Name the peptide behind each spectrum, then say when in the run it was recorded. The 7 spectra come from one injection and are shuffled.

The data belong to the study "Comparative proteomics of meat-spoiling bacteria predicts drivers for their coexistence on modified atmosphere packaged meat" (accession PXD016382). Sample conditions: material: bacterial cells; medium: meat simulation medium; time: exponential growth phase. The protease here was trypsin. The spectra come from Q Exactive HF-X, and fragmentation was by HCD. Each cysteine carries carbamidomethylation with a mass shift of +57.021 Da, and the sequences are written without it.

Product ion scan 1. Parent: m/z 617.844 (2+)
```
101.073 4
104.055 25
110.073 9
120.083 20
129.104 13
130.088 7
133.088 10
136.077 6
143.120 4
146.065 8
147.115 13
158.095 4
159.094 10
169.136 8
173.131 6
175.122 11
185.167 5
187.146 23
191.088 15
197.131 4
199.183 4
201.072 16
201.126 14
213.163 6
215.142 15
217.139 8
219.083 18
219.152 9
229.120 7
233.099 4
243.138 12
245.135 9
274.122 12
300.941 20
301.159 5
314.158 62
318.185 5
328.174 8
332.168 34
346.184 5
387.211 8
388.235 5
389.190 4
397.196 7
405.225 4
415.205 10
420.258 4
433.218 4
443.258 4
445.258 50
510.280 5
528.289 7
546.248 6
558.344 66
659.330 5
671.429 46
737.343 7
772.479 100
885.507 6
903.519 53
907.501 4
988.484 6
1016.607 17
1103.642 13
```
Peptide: MSLMTIIGNVR 0.99
Peak identities:
```
101.073 4 "unassigned"
104.055 25 "immonium M"
110.073 9 "unassigned"
120.083 20 "unassigned"
129.104 13 "unassigned"
130.088 7 "unassigned"
133.088 10 "unassigned"
136.077 6 "unassigned"
143.120 4 "unassigned"
146.065 8 "unassigned"
147.115 13 "unassigned"
158.095 4 "y1-NH3"
159.094 10 "unassigned"
169.136 8 "unassigned"
173.131 6 "internal SL-CO"
175.122 11 "y1"
185.167 5 "unassigned"
187.146 23 "internal TI-CO"
191.088 15 "a2"
197.131 4 "internal TI-H2O"
199.183 4 "unassigned"
201.072 16 "b2-H2O"
201.126 14 "internal SL"
213.163 6 "unassigned"
215.142 15 "internal TI"
217.139 8 "internal LM-CO"
219.083 18 "b2"
219.152 9 "unassigned"
229.120 7 "unassigned"
233.099 4 "internal MT"
243.138 12 "unassigned"
245.135 9 "internal LM"
274.122 12 "unassigned"
300.941 20 "unassigned"
301.159 5 "unassigned"
314.158 62 "b3-H2O"
318.185 5 "unassigned"
328.174 8 "internal LMT-H2O"
332.168 34 "b3"
346.184 5 "internal LMT"
387.211 8 "unassigned"
388.235 5 "y3"
389.190 4 "unassigned"
397.196 7 "unassigned"
405.225 4 "unassigned"
415.205 10 "unassigned"
420.258 4 "unassigned"
433.218 4 "internal SLMT"
443.258 4 "y8-H2O^2+"
445.258 50 "y4"
510.280 5 "unassigned"
528.289 7 "unassigned"
546.248 6 "b5-H2O"
558.344 66 "y5"
659.330 5 "b6-H2O"
671.429 46 "y6"
737.343 7 "unassigned"
772.479 100 "y7"
885.507 6 "y8-H2O"
903.519 53 "y8"
907.501 4 "unassigned"
988.484 6 "unassigned"
1016.607 17 "y9"
1103.642 13 "y10"
```
Eluted at 60.2 min

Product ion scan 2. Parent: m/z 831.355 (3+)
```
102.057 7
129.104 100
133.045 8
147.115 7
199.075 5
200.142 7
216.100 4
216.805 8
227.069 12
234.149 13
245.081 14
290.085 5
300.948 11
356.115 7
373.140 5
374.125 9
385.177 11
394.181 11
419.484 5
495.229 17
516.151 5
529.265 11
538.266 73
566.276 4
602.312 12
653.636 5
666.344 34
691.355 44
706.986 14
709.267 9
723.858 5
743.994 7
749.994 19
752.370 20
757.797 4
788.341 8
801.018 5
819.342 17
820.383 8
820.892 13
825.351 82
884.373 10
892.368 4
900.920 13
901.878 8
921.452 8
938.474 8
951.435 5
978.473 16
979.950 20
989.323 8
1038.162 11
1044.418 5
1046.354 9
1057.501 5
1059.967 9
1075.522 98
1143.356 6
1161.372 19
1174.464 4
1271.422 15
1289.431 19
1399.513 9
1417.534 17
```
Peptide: EDECGTCHGN[Deamidated]GAKPGTEPVTCSK 0.99
Peak identities:
```
102.057 7 "a1"
129.104 100 "y1-H2O"
133.045 8 "immonium C(cam)"
147.115 7 "y1"
199.075 5 "unassigned"
200.142 7 "internal AK"
216.100 4 "unassigned"
216.805 8 "unassigned"
227.069 12 "b2-H2O"
234.149 13 "y2"
245.081 14 "b2"
290.085 5 "internal EC"
300.948 11 "unassigned"
356.115 7 "b3-H2O"
373.140 5 "unassigned"
374.125 9 "b3"
385.177 11 "internal PGTE"
394.181 11 "y3"
419.484 5 "unassigned"
495.229 17 "y4"
516.151 5 "b4-H2O"
529.265 11 "y10-H2O^2+"
538.266 73 "y10^2+"
566.276 4 "unassigned"
602.312 12 "y11^2+"
653.636 5 "unassigned"
666.344 34 "y13^2+"
691.355 44 "y6"
706.986 14 "y20^3+"
709.267 9 "b13^2+"
723.858 5 "y14^2+"
743.994 7 "unassigned"
749.994 19 "y21^3+"
752.370 20 "y15^2+"
757.797 4 "b14^2+"
788.341 8 "y22^3+"
801.018 5 "unassigned"
819.342 17 "unassigned"
820.383 8 "unassigned"
820.892 13 "y16^2+"
825.351 82 "prec-H2O^3+"
884.373 10 "unassigned"
892.368 4 "unassigned"
900.920 13 "y17^2+"
901.878 8 "unassigned"
921.452 8 "y8"
938.474 8 "unassigned"
951.435 5 "y18^2+"
978.473 16 "y9"
979.950 20 "y19^2+"
989.323 8 "b8"
1038.162 11 "unassigned"
1044.418 5 "unassigned"
1046.354 9 "b9"
1057.501 5 "unassigned"
1059.967 9 "y20^2+"
1075.522 98 "y10"
1143.356 6 "b10-H2O"
1161.372 19 "b10"
1174.464 4 "unassigned"
1271.422 15 "b12-H2O"
1289.431 19 "b12"
1399.513 9 "b13-H2O"
1417.534 17 "b13"
```
Eluted at 24.4 min

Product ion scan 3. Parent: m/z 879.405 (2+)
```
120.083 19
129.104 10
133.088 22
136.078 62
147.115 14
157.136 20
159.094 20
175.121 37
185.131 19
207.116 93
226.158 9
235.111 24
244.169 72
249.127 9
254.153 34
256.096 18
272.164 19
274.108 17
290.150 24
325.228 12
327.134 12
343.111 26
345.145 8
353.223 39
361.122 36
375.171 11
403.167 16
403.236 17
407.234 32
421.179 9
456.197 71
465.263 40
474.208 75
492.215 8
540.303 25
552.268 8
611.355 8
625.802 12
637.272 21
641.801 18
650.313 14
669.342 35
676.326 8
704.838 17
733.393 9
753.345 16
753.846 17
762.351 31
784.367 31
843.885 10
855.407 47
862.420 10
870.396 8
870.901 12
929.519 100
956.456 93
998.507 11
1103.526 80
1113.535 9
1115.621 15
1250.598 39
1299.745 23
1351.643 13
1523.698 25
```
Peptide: AYN[Deamidated]GTFFTADEHIDR 0.99
Peak identities:
```
120.083 19 "immonium F"
129.104 10 "unassigned"
133.088 22 "unassigned"
136.078 62 "immonium Y"
147.115 14 "unassigned"
157.136 20 "unassigned"
159.094 20 "unassigned"
175.121 37 "y1"
185.131 19 "unassigned"
207.116 93 "a2"
226.158 9 "unassigned"
235.111 24 "b2"
244.169 72 "unassigned"
249.127 9 "internal TF"
254.153 34 "unassigned"
256.096 18 "internal N[Deamidated]GT-H2O"
272.164 19 "unassigned"
274.108 17 "internal N[Deamidated]GT"
290.150 24 "y2"
325.228 12 "unassigned"
327.134 12 "unassigned"
343.111 26 "unassigned"
345.145 8 "unassigned"
353.223 39 "unassigned"
361.122 36 "unassigned"
375.171 11 "unassigned"
403.167 16 "unassigned"
403.236 17 "y3"
407.234 32 "unassigned"
421.179 9 "internal N[Deamidated]GTF"
456.197 71 "unassigned"
465.263 40 "unassigned"
474.208 75 "unassigned"
492.215 8 "unassigned"
540.303 25 "unassigned"
552.268 8 "y9^2+"
611.355 8 "unassigned"
625.802 12 "y10^2+"
637.272 21 "b6-H2O"
641.801 18 "unassigned"
650.313 14 "unassigned"
669.342 35 "y5"
676.326 8 "y11^2+"
704.838 17 "y12^2+"
733.393 9 "unassigned"
753.345 16 "y13-H2O^2+"
753.846 17 "y13-NH3^2+"
762.351 31 "y13^2+"
784.367 31 "y6"
843.885 10 "y14^2+"
855.407 47 "y7"
862.420 10 "unassigned"
870.396 8 "prec-H2O^2+"
870.901 12 "prec-H2O^2+ M+1"
929.519 100 "unassigned"
956.456 93 "y8"
998.507 11 "unassigned"
1103.526 80 "y9"
1113.535 9 "unassigned"
1115.621 15 "unassigned"
1250.598 39 "y10"
1299.745 23 "unassigned"
1351.643 13 "y11"
1523.698 25 "y13"
```
Eluted at 45.4 min

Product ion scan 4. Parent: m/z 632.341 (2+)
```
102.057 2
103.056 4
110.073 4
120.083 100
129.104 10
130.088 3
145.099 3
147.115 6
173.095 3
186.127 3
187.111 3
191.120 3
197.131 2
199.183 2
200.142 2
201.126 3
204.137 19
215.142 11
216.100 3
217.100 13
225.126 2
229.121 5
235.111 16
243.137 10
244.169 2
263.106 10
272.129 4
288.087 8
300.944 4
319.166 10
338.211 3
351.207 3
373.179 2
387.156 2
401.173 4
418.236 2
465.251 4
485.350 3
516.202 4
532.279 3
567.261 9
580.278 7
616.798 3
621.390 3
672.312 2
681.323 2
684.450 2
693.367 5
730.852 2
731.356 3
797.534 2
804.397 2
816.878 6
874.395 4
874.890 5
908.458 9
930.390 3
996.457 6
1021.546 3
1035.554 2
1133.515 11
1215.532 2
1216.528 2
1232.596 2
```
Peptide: ELISQLN[Deamidated]NFGK 0.95
Peak identities:
```
102.057 2 "a1"
103.056 4 "unassigned"
110.073 4 "unassigned"
120.083 100 "immonium F"
129.104 10 "y1-H2O"
130.088 3 "y1-NH3"
145.099 3 "unassigned"
147.115 6 "y1"
173.095 3 "unassigned"
186.127 3 "y2-H2O"
187.111 3 "y2-NH3"
191.120 3 "unassigned"
197.131 2 "unassigned"
199.183 2 "unassigned"
200.142 2 "unassigned"
201.126 3 "internal IS"
204.137 19 "y2"
215.142 11 "a2"
216.100 3 "internal SQ"
217.100 13 "unassigned"
225.126 2 "b2-H2O"
229.121 5 "internal LN[Deamidated]"
235.111 16 "unassigned"
243.137 10 "b2"
244.169 2 "unassigned"
263.106 10 "unassigned"
272.129 4 "unassigned"
288.087 8 "unassigned"
300.944 4 "unassigned"
319.166 10 "unassigned"
338.211 3 "b3-H2O"
351.207 3 "y3"
373.179 2 "unassigned"
387.156 2 "unassigned"
401.173 4 "unassigned"
418.236 2 "unassigned"
465.251 4 "y4"
485.350 3 "unassigned"
516.202 4 "unassigned"
532.279 3 "unassigned"
567.261 9 "unassigned"
580.278 7 "y5"
616.798 3 "unassigned"
621.390 3 "unassigned"
672.312 2 "unassigned"
681.323 2 "unassigned"
684.450 2 "unassigned"
693.367 5 "y6"
730.852 2 "unassigned"
731.356 3 "unassigned"
797.534 2 "unassigned"
804.397 2 "y7-NH3"
816.878 6 "unassigned"
874.395 4 "unassigned"
874.890 5 "unassigned"
908.458 9 "y8"
930.390 3 "unassigned"
996.457 6 "unassigned"
1021.546 3 "y9"
1035.554 2 "unassigned"
1133.515 11 "unassigned"
1215.532 2 "unassigned"
1216.528 2 "unassigned"
1232.596 2 "unassigned"
```
Eluted at 47.1 min

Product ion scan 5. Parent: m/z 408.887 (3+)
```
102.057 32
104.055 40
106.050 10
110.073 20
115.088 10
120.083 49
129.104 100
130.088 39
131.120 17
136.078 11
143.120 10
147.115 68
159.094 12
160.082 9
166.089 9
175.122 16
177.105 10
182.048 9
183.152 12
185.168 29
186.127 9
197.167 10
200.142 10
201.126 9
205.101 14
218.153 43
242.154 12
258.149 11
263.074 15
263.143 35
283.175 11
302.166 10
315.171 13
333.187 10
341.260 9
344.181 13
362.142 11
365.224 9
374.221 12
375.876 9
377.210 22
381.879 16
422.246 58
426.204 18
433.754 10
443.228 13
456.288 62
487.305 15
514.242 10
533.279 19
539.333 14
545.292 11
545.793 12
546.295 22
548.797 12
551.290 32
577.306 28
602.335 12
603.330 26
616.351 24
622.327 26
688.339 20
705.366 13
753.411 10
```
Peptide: KIVDM[Oxidation]AEGFAK 0.99
Peak identities:
```
102.057 32 "immonium E"
104.055 40 "immonium M"
106.050 10 "unassigned"
110.073 20 "unassigned"
115.088 10 "unassigned"
120.083 49 "immonium F"
129.104 100 "y1-H2O"
130.088 39 "y1-NH3"
131.120 17 "unassigned"
136.078 11 "unassigned"
143.120 10 "unassigned"
147.115 68 "y1"
159.094 12 "unassigned"
160.082 9 "unassigned"
166.089 9 "unassigned"
175.122 16 "unassigned"
177.105 10 "unassigned"
182.048 9 "unassigned"
183.152 12 "unassigned"
185.168 29 "unassigned"
186.127 9 "unassigned"
197.167 10 "unassigned"
200.142 10 "y2-H2O"
201.126 9 "y2-NH3"
205.101 14 "unassigned"
218.153 43 "y2"
242.154 12 "unassigned"
258.149 11 "unassigned"
263.074 15 "unassigned"
263.143 35 "unassigned"
283.175 11 "unassigned"
302.166 10 "b5^2+"
315.171 13 "unassigned"
333.187 10 "unassigned"
341.260 9 "b3"
344.181 13 "unassigned"
362.142 11 "internal VDM[Oxidation]"
365.224 9 "y3"
374.221 12 "unassigned"
375.876 9 "unassigned"
377.210 22 "unassigned"
381.879 16 "unassigned"
422.246 58 "y4"
426.204 18 "unassigned"
433.754 10 "unassigned"
443.228 13 "unassigned"
456.288 62 "b4"
487.305 15 "unassigned"
514.242 10 "unassigned"
533.279 19 "y5-H2O"
539.333 14 "unassigned"
545.292 11 "unassigned"
545.793 12 "unassigned"
546.295 22 "unassigned"
548.797 12 "unassigned"
551.290 32 "y5"
577.306 28 "unassigned"
602.335 12 "unassigned"
603.330 26 "b5"
616.351 24 "unassigned"
622.327 26 "y6"
688.339 20 "unassigned"
705.366 13 "y7-CH4SO"
753.411 10 "unassigned"
```
Eluted at 33.8 min

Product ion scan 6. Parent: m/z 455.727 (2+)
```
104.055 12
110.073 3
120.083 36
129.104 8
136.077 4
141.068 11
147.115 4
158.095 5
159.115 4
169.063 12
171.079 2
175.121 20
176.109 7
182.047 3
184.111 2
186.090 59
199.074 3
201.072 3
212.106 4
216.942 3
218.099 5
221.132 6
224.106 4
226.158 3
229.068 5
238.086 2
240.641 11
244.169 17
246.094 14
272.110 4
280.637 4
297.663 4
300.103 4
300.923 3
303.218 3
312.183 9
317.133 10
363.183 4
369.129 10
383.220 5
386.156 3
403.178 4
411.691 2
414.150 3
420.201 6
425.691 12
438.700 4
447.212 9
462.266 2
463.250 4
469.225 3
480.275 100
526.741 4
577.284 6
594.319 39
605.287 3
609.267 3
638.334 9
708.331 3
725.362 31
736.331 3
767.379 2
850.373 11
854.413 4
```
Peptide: ANMNPAHR 0.99
Peak identities:
```
104.055 12 "immonium M"
110.073 3 "immonium H"
120.083 36 "unassigned"
129.104 8 "unassigned"
136.077 4 "unassigned"
141.068 11 "unassigned"
147.115 4 "unassigned"
158.095 5 "a2"
159.115 4 "unassigned"
169.063 12 "b2-NH3"
171.079 2 "unassigned"
175.121 20 "y1"
176.109 7 "unassigned"
182.047 3 "unassigned"
184.111 2 "internal NP-CO"
186.090 59 "b2"
199.074 3 "unassigned"
201.072 3 "unassigned"
212.106 4 "internal NP"
216.942 3 "unassigned"
218.099 5 "internal NM-CO"
221.132 6 "unassigned"
224.106 4 "unassigned"
226.158 3 "unassigned"
229.068 5 "unassigned"
238.086 2 "unassigned"
240.641 11 "y4^2+"
244.169 17 "unassigned"
246.094 14 "internal NM"
272.110 4 "unassigned"
280.637 4 "unassigned"
297.663 4 "y5^2+"
300.103 4 "b3-NH3"
300.923 3 "unassigned"
303.218 3 "unassigned"
312.183 9 "y2"
317.133 10 "b3"
363.183 4 "y6^2+"
369.129 10 "unassigned"
383.220 5 "y3"
386.156 3 "unassigned"
403.178 4 "unassigned"
411.691 2 "y7-NH3^2+"
414.150 3 "b4-NH3"
420.201 6 "unassigned"
425.691 12 "unassigned"
438.700 4 "unassigned"
447.212 9 "prec-NH3^2+"
462.266 2 "y4-H2O"
463.250 4 "y4-NH3"
469.225 3 "unassigned"
480.275 100 "y4"
526.741 4 "unassigned"
577.284 6 "unassigned"
594.319 39 "y5"
605.287 3 "unassigned"
609.267 3 "unassigned"
638.334 9 "unassigned"
708.331 3 "y6-NH3"
725.362 31 "y6"
736.331 3 "b7"
767.379 2 "unassigned"
850.373 11 "unassigned"
854.413 4 "unassigned"
```
Eluted at 26.8 min

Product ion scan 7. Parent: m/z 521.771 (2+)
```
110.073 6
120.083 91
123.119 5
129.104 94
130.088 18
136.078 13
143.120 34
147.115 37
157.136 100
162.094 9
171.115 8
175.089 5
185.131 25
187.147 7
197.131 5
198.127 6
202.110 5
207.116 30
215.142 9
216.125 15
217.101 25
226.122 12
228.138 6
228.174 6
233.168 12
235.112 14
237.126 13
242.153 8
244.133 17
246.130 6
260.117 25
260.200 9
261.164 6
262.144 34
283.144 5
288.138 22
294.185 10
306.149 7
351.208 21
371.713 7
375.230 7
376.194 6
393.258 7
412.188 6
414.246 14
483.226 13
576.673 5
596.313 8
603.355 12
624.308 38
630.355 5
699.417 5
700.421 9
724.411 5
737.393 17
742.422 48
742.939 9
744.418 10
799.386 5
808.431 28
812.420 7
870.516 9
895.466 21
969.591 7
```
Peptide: FSAITGDGFK 0.99
Peak identities:
```
110.073 6 "unassigned"
120.083 91 "immonium F"
123.119 5 "unassigned"
129.104 94 "y1-H2O"
130.088 18 "y1-NH3"
136.078 13 "unassigned"
143.120 34 "unassigned"
147.115 37 "y1"
157.136 100 "unassigned"
162.094 9 "unassigned"
171.115 8 "unassigned"
175.089 5 "unassigned"
185.131 25 "unassigned"
187.147 7 "unassigned"
197.131 5 "unassigned"
198.127 6 "unassigned"
202.110 5 "unassigned"
207.116 30 "a2"
215.142 9 "unassigned"
216.125 15 "unassigned"
217.101 25 "b2-H2O"
226.122 12 "unassigned"
228.138 6 "unassigned"
228.174 6 "unassigned"
233.168 12 "unassigned"
235.112 14 "b2"
237.126 13 "unassigned"
242.153 8 "unassigned"
244.133 17 "unassigned"
246.130 6 "unassigned"
260.117 25 "unassigned"
260.200 9 "unassigned"
261.164 6 "unassigned"
262.144 34 "unassigned"
283.144 5 "unassigned"
288.138 22 "b3-H2O"
294.185 10 "y2"
306.149 7 "b3"
351.208 21 "y3"
371.713 7 "unassigned"
375.230 7 "unassigned"
376.194 6 "unassigned"
393.258 7 "unassigned"
412.188 6 "unassigned"
414.246 14 "unassigned"
483.226 13 "unassigned"
576.673 5 "unassigned"
596.313 8 "unassigned"
603.355 12 "unassigned"
624.308 38 "y6"
630.355 5 "unassigned"
699.417 5 "unassigned"
700.421 9 "unassigned"
724.411 5 "unassigned"
737.393 17 "y7"
742.422 48 "unassigned"
742.939 9 "unassigned"
744.418 10 "unassigned"
799.386 5 "unassigned"
808.431 28 "y8"
812.420 7 "unassigned"
870.516 9 "unassigned"
895.466 21 "y9"
969.591 7 "unassigned"
```
Eluted at 42.7 min